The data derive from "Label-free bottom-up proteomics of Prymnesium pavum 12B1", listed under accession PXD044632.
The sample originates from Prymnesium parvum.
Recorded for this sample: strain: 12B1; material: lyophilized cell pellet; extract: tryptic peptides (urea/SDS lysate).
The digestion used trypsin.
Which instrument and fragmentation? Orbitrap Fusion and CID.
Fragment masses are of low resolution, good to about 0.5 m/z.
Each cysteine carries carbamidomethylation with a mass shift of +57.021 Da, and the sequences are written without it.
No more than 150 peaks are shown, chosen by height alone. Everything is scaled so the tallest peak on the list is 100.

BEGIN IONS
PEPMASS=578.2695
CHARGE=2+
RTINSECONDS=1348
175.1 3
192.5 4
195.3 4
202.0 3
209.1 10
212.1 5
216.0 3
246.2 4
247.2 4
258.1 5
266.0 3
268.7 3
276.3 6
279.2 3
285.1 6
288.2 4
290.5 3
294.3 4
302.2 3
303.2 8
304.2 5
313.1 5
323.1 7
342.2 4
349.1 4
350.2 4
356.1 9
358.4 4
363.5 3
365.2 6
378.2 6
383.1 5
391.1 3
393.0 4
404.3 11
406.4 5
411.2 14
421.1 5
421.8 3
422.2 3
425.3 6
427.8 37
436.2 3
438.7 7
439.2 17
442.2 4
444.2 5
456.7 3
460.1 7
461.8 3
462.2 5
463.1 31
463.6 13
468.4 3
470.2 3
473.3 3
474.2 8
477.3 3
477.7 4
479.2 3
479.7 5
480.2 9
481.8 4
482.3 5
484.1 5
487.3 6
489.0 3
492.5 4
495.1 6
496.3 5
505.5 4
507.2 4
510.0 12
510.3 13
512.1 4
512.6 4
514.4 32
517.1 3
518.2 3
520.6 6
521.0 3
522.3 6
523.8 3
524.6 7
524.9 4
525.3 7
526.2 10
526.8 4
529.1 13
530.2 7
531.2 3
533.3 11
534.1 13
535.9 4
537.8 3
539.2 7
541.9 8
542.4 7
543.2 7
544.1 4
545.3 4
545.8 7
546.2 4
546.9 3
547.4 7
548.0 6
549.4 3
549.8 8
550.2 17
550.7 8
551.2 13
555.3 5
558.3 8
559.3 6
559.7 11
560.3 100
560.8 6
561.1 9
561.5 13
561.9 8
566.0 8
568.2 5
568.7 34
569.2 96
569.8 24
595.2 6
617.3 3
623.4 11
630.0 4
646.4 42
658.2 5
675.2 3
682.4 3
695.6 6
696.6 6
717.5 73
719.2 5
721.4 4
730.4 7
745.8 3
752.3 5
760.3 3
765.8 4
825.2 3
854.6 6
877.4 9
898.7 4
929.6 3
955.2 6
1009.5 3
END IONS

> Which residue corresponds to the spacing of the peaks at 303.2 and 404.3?
For a gap of 101.1, the match is threonine (T), with residue mass 101.0.

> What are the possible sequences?
DDAHALETQR
Confidence: 99%
Close rivals: none found

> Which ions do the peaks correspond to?
175.1: y1
303.2: y2
404.3: y3
533.3: y4
646.4: y5
717.5: y6
427.8: y7 2+
463.1: y8 2+
302.2: b3
439.2: b4
510.3: b5
623.4: b6
752.3: b7
411.2: a4
569.2: precursor-H2O 2+

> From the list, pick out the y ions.
y1, y2, y3, y4, y5, y6, y7 and y8.

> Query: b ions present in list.
b3, b4, b5, b6 and b7.